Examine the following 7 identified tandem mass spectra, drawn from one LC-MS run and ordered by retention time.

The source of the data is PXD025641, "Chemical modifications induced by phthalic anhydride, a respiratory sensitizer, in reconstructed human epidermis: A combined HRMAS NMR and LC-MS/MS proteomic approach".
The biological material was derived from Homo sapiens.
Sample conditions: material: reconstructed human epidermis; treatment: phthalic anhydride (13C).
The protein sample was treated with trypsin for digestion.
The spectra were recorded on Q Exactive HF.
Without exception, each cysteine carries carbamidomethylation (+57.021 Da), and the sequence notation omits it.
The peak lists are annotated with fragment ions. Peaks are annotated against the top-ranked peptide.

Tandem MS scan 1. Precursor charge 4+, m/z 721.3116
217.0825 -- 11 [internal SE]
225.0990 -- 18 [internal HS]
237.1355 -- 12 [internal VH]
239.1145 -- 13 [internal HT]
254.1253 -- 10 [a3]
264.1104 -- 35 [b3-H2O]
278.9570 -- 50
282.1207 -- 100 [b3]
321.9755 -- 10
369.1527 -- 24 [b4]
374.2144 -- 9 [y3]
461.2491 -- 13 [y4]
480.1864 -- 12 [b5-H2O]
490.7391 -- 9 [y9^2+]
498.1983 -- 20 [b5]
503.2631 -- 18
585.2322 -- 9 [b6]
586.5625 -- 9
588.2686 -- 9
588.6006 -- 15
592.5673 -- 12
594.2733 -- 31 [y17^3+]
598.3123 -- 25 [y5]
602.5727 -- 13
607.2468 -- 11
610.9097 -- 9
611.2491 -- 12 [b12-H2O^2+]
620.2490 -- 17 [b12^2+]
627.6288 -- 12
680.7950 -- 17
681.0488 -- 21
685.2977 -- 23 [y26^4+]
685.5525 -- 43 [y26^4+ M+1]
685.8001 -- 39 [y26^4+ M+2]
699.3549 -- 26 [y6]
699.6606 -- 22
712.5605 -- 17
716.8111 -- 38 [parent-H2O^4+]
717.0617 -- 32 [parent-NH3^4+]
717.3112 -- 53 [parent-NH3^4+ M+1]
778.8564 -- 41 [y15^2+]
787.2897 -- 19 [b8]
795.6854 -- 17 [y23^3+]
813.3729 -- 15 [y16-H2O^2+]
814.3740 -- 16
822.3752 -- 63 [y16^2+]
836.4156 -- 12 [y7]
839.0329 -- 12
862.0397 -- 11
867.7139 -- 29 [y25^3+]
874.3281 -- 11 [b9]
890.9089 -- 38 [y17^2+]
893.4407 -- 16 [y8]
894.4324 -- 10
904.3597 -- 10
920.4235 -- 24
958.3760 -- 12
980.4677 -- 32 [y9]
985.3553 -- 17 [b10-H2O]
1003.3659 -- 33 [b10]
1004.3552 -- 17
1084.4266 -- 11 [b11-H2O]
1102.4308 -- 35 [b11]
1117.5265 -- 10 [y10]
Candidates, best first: {"SGHSESSDSEVHSGGSHTHSGHTHSQAR": "very strong, 99%"}
Species: Homo sapiens | Stretches of unproven order: S1-G2, S7-D8, G14-T18, Q26-R28

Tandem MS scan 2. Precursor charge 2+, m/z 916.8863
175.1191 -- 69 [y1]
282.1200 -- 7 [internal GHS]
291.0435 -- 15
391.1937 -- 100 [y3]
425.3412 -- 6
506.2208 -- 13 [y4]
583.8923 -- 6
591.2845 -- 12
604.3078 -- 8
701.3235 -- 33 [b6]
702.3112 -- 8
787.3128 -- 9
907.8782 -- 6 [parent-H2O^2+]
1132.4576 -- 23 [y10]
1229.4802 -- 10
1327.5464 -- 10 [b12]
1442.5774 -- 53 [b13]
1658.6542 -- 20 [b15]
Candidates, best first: {"VSQDRDSEGHSEDSER": "strong, 90%"}
Species: Homo sapiens | Stretches of unproven order: V1-D6, S7-E12, S14-E15

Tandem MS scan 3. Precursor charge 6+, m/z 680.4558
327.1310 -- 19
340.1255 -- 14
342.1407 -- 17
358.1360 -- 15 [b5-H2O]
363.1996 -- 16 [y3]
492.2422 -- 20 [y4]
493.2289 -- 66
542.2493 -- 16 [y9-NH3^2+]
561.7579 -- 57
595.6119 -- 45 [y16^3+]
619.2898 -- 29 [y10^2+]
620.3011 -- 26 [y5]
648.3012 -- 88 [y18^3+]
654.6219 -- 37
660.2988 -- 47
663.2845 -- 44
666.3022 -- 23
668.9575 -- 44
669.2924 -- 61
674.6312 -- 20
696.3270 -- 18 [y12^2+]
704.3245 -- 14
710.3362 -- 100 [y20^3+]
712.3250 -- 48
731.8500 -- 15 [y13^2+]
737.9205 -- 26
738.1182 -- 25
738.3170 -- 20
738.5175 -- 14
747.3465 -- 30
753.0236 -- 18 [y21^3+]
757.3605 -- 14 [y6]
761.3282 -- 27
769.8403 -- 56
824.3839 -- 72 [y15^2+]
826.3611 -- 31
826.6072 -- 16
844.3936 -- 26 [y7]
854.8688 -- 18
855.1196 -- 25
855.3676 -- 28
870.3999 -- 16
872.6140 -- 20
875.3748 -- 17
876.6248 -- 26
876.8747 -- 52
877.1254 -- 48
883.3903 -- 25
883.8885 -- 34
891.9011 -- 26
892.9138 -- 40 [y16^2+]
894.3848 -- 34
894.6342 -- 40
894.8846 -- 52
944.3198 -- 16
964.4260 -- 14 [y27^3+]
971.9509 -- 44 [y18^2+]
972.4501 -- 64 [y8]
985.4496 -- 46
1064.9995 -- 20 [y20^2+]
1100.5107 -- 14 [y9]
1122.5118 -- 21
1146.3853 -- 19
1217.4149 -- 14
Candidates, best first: {"GSSGSQASDSEGHSEDSDTQSVSAHGQAGPHQQSHQESTR": "strong, 90%"}
Species: Homo sapiens | Stretches of unproven order: G1-H13, S14-T19, S21-V22, S23-A24, G26-Q27, G29-P30, S38-R40

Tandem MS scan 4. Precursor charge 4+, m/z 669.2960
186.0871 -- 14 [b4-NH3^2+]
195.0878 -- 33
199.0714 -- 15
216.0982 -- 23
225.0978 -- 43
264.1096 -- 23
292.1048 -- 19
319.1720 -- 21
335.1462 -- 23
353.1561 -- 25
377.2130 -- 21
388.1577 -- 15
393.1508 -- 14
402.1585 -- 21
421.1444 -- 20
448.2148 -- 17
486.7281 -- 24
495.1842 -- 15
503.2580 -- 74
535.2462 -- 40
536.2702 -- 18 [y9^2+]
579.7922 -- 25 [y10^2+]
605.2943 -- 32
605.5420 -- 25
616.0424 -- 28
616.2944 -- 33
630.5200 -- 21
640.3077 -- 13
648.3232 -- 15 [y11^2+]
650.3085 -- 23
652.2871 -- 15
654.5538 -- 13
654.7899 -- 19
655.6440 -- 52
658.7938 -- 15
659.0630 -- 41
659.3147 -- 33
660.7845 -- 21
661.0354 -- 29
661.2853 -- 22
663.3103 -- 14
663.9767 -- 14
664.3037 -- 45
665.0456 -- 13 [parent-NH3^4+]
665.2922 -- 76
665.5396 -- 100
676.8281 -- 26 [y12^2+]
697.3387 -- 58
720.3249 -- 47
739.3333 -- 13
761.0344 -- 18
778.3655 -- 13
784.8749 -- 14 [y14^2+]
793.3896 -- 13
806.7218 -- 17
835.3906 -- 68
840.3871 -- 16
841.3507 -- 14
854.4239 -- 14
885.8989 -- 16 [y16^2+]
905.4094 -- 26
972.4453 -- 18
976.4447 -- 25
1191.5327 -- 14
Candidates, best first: {"RSSGHSEYSDSEGHSGFSQRPHSR": "strong, 90%"}
Species: Homo sapiens | Stretches of unproven order: R1-Y8, S9-D10, S11-E12, G16-R24

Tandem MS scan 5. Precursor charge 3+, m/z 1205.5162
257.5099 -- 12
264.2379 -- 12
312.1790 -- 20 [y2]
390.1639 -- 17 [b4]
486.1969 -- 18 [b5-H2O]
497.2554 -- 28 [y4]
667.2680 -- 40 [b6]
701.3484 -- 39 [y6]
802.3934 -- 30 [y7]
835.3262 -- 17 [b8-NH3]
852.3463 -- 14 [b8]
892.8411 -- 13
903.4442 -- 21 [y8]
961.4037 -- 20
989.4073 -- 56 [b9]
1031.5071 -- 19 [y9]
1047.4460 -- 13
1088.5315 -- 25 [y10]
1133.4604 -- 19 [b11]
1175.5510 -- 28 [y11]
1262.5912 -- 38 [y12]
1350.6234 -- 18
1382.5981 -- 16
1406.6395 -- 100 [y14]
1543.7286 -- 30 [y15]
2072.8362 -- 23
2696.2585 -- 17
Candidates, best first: {"SSQSNYGQHGSGSSQSSGYGQHGSSSGQTTGFGQHR": "strong, 90%"}
Species: Homo sapiens | Stretches of unproven order: S1-S4, N5-Y6, G7-Q8, G10-S11, G12-Q21, G23-S24, G31-F32, G33-Q34, H35-R36

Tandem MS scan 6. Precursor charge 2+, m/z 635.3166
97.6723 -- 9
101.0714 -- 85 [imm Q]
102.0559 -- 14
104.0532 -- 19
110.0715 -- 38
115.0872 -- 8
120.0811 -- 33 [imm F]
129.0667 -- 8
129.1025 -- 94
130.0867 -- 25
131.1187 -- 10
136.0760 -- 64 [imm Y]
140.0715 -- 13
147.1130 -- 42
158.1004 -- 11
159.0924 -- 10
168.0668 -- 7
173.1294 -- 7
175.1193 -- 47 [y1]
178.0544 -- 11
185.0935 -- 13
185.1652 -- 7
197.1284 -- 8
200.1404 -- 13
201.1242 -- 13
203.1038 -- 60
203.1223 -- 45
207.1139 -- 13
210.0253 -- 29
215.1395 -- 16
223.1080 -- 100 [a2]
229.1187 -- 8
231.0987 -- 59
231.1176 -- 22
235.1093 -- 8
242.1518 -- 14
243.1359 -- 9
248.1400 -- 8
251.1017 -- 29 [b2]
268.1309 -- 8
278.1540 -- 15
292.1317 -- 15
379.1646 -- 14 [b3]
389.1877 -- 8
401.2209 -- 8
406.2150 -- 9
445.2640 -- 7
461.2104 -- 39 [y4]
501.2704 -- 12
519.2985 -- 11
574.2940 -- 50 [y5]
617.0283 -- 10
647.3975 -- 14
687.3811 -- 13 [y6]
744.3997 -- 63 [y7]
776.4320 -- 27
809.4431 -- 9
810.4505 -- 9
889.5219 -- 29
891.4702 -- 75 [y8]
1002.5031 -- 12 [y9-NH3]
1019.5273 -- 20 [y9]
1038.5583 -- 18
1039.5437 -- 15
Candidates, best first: {"SYQFGIIGNDR": "very strong, 99%"}
Species: Homo sapiens | Stretches of unproven order: S1-Y2, G8-D10

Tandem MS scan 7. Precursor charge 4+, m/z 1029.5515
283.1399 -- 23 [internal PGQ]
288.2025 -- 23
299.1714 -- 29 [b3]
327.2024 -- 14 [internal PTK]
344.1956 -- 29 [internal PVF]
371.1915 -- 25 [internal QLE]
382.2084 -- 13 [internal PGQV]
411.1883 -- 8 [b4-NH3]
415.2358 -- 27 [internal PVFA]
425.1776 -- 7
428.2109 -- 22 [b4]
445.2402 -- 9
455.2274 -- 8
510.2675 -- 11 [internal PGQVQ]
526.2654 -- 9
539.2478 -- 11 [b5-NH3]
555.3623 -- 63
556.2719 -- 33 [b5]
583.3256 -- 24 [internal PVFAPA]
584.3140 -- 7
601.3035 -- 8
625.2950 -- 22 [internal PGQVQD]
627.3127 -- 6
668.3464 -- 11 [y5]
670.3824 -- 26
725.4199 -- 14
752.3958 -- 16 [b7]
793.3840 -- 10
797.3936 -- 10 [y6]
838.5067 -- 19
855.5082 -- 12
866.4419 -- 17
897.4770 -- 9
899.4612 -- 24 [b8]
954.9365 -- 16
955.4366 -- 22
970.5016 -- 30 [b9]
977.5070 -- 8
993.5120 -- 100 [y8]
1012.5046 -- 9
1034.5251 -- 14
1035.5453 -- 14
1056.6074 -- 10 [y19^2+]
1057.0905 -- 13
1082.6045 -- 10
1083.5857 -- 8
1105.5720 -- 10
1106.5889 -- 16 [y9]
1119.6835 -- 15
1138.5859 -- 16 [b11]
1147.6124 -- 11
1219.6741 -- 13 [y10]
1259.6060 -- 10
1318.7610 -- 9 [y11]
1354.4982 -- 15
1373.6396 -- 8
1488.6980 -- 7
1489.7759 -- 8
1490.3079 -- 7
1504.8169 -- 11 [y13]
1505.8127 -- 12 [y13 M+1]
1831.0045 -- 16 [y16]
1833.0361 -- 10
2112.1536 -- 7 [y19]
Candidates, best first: {"GQLEQPVFAPAPGQVQDIQPALPTKGEVLLPVEHQQQK": "strong, 90%"}
Species: Homo sapiens | Stretches of unproven order: G1-L3, P6-V7, P10-A11, P12-Q19, P20-L22, P23-K25, G26-E27, P31-V32, H34-K38